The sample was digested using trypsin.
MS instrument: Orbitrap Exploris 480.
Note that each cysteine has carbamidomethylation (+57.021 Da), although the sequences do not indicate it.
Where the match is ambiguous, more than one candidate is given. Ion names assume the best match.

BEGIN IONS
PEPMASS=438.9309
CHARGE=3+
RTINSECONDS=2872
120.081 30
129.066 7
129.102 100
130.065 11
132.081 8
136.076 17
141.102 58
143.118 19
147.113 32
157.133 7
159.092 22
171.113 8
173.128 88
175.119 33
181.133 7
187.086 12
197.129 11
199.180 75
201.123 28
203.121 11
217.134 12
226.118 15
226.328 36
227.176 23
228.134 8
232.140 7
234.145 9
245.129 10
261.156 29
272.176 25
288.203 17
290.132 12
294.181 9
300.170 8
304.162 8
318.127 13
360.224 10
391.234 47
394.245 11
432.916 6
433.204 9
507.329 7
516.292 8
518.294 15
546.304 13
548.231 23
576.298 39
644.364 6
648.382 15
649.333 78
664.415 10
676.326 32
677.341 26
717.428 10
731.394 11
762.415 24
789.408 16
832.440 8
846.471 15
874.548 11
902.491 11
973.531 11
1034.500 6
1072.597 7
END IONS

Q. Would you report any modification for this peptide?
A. No, there is none to report.

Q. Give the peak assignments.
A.
147.113,y(1) +K
294.181,y(2) +F
391.234,y(3) +P
717.428,y(7)
846.471,y(8) +E
227.176,b(2) +IL
129.102,y(1)-H2O
199.180,a(2)
120.081,imm F

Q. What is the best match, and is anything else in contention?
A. ILNKEGGIVPFK [0.99]